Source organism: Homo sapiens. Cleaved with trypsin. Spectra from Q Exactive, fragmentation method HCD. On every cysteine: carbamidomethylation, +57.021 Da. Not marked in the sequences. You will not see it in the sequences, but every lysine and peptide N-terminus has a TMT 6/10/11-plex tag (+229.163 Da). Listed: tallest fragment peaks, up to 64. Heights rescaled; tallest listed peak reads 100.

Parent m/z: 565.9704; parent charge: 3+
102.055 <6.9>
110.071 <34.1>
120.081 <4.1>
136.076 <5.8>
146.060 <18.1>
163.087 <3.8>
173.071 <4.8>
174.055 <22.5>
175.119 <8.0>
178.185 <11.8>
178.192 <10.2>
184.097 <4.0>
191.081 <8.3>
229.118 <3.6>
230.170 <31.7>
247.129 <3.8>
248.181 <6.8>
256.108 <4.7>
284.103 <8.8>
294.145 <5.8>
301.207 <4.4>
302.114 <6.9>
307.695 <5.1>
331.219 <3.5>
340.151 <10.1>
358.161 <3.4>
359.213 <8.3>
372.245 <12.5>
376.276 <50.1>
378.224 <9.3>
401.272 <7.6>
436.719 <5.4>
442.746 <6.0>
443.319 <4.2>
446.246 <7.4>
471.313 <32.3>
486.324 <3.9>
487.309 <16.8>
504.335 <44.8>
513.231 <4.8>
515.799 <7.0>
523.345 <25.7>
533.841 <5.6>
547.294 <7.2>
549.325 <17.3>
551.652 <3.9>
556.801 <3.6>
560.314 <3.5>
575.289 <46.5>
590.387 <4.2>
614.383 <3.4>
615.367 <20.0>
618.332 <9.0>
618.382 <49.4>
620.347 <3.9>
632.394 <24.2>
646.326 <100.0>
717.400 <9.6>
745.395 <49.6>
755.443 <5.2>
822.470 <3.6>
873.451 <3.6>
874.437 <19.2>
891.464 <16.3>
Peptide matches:
  ESEAVEW[Trp->Kynurenin]QQK | 90%
Chemical formula: C68[13C]8H120N16[15N]2O25 | Calculated mass: 1694.8881 Da | Bonds covered: 9 of 9 | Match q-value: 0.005 | Source protein: Moesin (MSN, P26038) | Species: Homo sapiens | Neutral mass: 1694.889 Da | Order not fixed by the main ion series: none
Labelled peaks: 102.055 (Imm-E), 229.118 (internal VE), 230.170 (tag ion), 331.219 (a1), 359.213 (b1), 376.276 (y1), 446.246 (b2), 486.324 (y2-H2O), 487.309 (y2-NH3), 504.335 (y2), 547.294 (a3), 575.289 (b3), 614.383 (y3-H2O), 615.367 (y3-NH3), 618.332 (a4), 632.394 (y3), 646.326 (b4), 717.400 (a5), 745.395 (b5), 822.470 (y4), 874.437 (b6)